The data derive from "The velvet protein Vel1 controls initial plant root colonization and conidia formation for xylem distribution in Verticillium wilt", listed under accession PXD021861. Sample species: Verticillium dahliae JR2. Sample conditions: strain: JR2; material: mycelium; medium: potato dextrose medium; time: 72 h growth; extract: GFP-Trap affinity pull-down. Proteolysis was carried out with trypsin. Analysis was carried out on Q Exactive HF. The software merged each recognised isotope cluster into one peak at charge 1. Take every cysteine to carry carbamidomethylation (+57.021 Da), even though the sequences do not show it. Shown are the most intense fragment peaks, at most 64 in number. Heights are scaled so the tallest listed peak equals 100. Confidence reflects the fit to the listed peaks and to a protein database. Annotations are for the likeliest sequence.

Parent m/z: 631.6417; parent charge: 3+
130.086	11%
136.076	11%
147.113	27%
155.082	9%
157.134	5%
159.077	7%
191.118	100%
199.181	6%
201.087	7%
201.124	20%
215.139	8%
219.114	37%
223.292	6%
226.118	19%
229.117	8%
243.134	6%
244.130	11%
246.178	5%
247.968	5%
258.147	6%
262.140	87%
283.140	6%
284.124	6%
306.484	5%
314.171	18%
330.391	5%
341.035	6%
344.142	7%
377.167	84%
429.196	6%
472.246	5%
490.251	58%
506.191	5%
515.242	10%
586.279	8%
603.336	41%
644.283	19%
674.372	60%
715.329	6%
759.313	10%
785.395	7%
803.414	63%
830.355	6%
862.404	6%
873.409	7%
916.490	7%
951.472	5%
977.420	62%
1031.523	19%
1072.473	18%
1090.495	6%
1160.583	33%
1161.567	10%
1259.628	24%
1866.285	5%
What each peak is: 147.113 y1 +K, 262.140 y2 +D, 377.167 y3 +D, 490.251 y4 +I, 603.336 y5 +L, 674.372 y6 +A, 803.414 y7 +E, 916.490 y8 +I, 1031.523 y9 +D, 1160.583 y10 +E, 1259.628 y11 +V, 219.114 b2 +FA, 506.191 b5 +DGD, 862.404 b8 +KVE, 977.420 b9 +D, 1090.495 b10 +I, 130.086 y1-NH3, 244.130 y2-H2O, 472.246 y4-H2O, 785.395 y7-H2O, 715.329 b7-H2O, 191.118 a2, 201.087 internal EA, 201.124 internal VE-CO, 215.139 internal IE-CO, 229.117 internal VE, 243.134 internal IE, 314.171 internal IEA, 344.142 internal VED, 429.196 internal DIEA
Best match: FADGDKVEDIEALIDDK, probability 99%
Mods: none; Molecular formula: C82H129N19O32; Precursor mass error: -1.0 ppm; Explained intensity: 81%; Cleavages seen: 13 of 16; Protein match: O-acetylhomoserine aminocarboxypropyltransferase (BJF96_g5027, A0A2J8F474); Protein's organism: Verticillium dahliae; Precursor neutral mass: 1891.903 Da; Order taken from the database: F1-A2, D3-D5